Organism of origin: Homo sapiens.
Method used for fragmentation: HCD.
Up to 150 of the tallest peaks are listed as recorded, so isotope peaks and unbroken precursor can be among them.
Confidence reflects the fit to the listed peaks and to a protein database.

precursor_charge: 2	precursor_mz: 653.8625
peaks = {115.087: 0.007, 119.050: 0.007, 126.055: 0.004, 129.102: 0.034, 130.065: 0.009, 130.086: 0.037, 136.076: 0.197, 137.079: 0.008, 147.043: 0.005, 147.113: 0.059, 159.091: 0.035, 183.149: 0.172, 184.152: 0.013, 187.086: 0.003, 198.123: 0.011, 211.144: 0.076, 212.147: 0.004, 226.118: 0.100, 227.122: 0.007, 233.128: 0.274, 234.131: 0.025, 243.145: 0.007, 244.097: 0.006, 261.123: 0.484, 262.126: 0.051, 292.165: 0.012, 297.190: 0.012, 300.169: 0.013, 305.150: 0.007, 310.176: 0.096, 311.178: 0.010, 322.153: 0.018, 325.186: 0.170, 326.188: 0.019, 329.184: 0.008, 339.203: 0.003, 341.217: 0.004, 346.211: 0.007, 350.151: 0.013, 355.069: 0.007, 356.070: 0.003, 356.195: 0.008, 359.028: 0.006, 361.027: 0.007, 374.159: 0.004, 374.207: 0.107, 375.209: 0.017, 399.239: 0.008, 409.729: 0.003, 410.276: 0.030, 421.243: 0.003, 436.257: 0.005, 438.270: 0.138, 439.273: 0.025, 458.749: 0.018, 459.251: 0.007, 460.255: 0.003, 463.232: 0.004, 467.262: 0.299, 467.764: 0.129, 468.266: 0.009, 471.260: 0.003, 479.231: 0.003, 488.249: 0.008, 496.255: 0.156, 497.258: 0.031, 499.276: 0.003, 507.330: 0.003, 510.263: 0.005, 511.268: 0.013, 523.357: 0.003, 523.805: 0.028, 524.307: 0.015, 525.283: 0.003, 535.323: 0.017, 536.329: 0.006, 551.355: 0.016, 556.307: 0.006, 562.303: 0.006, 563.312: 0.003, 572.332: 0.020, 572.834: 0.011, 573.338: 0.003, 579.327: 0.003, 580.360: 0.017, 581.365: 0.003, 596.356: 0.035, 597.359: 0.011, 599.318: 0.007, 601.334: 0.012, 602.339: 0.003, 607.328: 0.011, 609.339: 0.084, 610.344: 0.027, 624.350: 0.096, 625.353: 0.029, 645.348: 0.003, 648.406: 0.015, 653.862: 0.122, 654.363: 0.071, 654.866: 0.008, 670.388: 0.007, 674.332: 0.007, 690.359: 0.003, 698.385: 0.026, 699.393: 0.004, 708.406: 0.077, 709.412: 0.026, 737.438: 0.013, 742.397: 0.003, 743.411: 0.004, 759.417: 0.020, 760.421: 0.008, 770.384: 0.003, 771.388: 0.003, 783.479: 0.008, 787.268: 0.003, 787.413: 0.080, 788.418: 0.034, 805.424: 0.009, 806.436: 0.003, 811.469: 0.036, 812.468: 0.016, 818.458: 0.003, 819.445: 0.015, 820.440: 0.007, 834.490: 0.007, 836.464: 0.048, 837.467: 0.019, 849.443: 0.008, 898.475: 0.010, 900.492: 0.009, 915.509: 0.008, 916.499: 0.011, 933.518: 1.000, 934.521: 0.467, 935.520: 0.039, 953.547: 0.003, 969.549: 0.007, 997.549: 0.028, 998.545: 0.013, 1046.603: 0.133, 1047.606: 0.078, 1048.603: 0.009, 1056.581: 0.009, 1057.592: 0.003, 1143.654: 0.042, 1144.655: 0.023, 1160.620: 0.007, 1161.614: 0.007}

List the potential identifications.
YPIPQVIWYK [99%]

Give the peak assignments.
933.52: y7, 261.12: b2, 934.52: y7 isotope, 467.26: y7++, 233.13: a2, 136.08: immonium Y, 183.15: int PI-CO, 325.19: int PQV, 496.26: y3, 438.27: int IPQV, 1046.60: y8, 467.76: y7++ isotope, 653.86: precursor++, 374.21: b3, 226.12: int PQ, 624.35: int PQVIW, 310.18: y2, 609.34: y4, 787.41: int PQVIWY, 1047.61: y8 isotope, 708.41: y5, 211.14: int PI, 654.36: precursor++ isotope, 147.11: y1, 262.13: b2 isotope, 836.46: y6, 1143.65: y9, 935.52: y7 2nd isotope, 130.09: y1-NH3, 811.47: b7, 159.09: immonium W, 788.42: int PQVIWY isotope, 129.10: y1-H2O, 497.26: y3 isotope, 625.35: int PQVIW isotope, 523.81: y8++, 997.55: b8, 610.34: y4 isotope, 698.39: b6, 709.41: y5 isotope, 439.27: int IPQV isotope, 234.13: a2 isotope, 1144.66: y9 isotope, 572.33: y9++, 326.19: int PQV isotope, 837.47: y6 isotope, 458.75: y7-NH3++, 322.15: int WY-CO, 535.32: int PIPQV, 375.21: b3 isotope, 812.47: b7 isotope, 648.41: int PIPQVI, 819.45: y6-NH3, 524.31: y8++ isotope, 300.17: int IW, 350.15: int WY, 998.55: b8 isotope, 184.15: int PI-CO isotope, 292.17: y2-H2O, 916.50: y7-NH3, 572.83: y9++ isotope, 198.12: int PQ-CO, 311.18: y2 isotope, 468.27: y7++ 2nd isotope, 1048.60: y8 2nd isotope, 399.24: int VIW, 783.48: a7, 356.20: b3-H2O, 137.08: immonium Y isotope, 654.87: precursor++ 2nd isotope, 969.55: a8, 227.12: int PQ isotope, 599.32: b5, 1160.62: b9, 670.39: a6, 346.21: a3, 1161.61: b9 isotope, 459.25: y7-NH3++ isotope, 562.30: int VIWY, 536.33: int PIPQV isotope, 436.26: int PIPQ, 212.15: int PI isotope, 341.22: int QVI, 463.23: int IWY, 699.39: b6 isotope, 573.34: y9++ 2nd isotope, 339.20: int IPQ, 645.35: precursor-NH3++, 479.23: y3-NH3, 471.26: b4

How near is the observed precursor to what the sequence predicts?
The calculated m/z comes out at 653.8633, for an error of -1.3 ppm.

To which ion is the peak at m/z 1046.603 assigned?
Peak at m/z 1046.603, assigned y8: the last 8 residues (IPQVIWYK), charge 1+.